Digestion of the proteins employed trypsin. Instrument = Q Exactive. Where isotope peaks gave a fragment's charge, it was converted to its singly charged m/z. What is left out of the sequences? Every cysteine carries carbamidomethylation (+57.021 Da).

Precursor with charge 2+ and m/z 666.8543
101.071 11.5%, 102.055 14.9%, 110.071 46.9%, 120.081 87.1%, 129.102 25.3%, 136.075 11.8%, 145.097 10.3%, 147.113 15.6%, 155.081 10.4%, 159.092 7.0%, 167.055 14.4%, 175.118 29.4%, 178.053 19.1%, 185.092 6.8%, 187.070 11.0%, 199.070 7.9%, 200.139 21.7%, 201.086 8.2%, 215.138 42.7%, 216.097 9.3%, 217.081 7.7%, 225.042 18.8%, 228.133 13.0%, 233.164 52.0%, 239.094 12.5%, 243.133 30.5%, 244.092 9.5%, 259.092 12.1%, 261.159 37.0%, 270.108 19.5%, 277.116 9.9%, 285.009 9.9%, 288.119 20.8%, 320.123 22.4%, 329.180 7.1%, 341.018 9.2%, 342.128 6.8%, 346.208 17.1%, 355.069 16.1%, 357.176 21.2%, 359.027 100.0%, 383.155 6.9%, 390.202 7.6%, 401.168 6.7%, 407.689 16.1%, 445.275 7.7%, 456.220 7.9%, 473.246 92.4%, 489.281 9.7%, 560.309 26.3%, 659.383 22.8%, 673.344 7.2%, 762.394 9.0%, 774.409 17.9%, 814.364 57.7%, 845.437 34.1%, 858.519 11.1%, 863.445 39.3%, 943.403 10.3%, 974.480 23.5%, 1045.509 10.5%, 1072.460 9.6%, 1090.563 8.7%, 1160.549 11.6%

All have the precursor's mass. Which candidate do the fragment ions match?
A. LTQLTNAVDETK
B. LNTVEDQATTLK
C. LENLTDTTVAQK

Candidate C: LENLTDTTVAQK. Count the b and y ions that match: 2 for A, 3 for B and 8 for C.

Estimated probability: 0.99
Ion assignments:
147.113	y1
346.208	y3
445.275	y4
762.394	y7
863.445	y8
1090.563	y10
243.133	b2
357.176	b3
129.102	y1-H2O
845.437	y8-H2O
215.138	a2
329.180	a3
101.071	imm(Q)
102.055	imm(E)